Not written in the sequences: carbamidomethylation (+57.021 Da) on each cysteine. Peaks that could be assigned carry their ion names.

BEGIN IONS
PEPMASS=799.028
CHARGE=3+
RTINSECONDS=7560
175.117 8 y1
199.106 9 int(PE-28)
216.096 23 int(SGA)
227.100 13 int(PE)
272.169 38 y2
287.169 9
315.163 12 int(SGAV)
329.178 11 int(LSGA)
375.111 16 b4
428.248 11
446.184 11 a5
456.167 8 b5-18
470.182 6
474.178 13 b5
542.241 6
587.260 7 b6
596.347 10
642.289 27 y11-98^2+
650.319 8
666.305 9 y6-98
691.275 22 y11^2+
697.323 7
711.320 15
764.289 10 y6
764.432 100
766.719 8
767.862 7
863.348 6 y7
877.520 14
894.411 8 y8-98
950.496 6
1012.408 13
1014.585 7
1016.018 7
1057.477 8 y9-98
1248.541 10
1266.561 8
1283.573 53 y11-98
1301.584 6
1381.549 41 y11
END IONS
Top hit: GSDDVLLSGAVPEYEVGHMS[Phospho]PR
Confidence: highly likely
Modified residues: phosphorylation on S20
Bonds covered: 8 of 21
Protein: Biorientation of chromosomes in cell division 1-like 1 (Bod1l1, M0RC54)
Position in protein: 1989-2010
Protein's organism: Rattus norvegicus
Observed mass: 2394.062 Da

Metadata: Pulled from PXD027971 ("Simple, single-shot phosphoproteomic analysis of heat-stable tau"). The study's record names Macaca mulatta and Rattus norvegicus. Heat-stable (boiled, high salt, beta-mercaptoethanol) brain lysate; DTT or TCEP reduction, iodoacetamide alkylation, trypsin digestion, C18 desalting; total or TiO2-enriched phosphopeptides; nanoAcquity C18 140 min gradient, Q Exactive Plus, top-20 DDA HCD. The peptides result from digestion with trypsin.